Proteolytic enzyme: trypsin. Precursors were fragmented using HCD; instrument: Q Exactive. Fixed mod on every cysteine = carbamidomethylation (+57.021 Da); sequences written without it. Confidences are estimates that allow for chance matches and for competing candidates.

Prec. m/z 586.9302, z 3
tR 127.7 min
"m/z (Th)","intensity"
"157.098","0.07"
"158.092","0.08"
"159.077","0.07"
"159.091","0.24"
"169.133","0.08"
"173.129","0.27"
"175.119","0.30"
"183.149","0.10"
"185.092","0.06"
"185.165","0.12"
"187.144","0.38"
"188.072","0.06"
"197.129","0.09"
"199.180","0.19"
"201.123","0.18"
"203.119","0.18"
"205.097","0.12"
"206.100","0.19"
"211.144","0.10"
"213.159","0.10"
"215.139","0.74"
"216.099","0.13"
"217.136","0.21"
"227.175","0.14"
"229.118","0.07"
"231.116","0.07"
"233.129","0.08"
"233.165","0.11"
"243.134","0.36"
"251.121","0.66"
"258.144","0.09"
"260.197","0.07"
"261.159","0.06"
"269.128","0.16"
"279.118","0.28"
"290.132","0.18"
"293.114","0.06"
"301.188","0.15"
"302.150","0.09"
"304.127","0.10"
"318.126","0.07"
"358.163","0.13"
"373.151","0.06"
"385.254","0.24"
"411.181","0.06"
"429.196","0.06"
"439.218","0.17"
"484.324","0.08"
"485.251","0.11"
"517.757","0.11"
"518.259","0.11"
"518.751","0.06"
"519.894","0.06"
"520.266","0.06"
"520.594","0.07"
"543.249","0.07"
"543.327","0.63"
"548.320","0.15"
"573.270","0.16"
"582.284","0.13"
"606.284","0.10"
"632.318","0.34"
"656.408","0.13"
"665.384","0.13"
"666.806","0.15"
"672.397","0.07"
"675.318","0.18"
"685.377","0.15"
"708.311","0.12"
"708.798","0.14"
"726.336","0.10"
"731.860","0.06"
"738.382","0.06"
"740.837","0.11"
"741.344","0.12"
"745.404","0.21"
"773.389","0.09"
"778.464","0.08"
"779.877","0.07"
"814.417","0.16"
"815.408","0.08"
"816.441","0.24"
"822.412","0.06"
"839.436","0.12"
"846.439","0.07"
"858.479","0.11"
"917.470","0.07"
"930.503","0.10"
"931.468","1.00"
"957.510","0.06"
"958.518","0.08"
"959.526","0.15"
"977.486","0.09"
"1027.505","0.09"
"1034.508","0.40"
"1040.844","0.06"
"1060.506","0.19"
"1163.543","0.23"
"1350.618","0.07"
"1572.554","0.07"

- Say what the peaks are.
  251.12 a2, 1034.51 y8, 175.12 y1, 279.12 b2, 385.25 y3, 159.09 W immonium, 1163.54 y9, 675.32 y10^2+, 814.42 y6, 573.27 y9-H2O^2+, 666.81 y10-NH3^2+, 685.38 y5, 548.32 y4, 582.28 y9^2+, 741.34 y11^2+ iso1, 518.26 y8^2+ iso1, 740.84 y11^2+, 517.76 y8^2+, 977.49 y7, 158.09 y1-NH3, 543.25 y12^3+, 373.15 int WEG

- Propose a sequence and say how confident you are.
  1. MFMWEGYEHYPLR, probability 0.99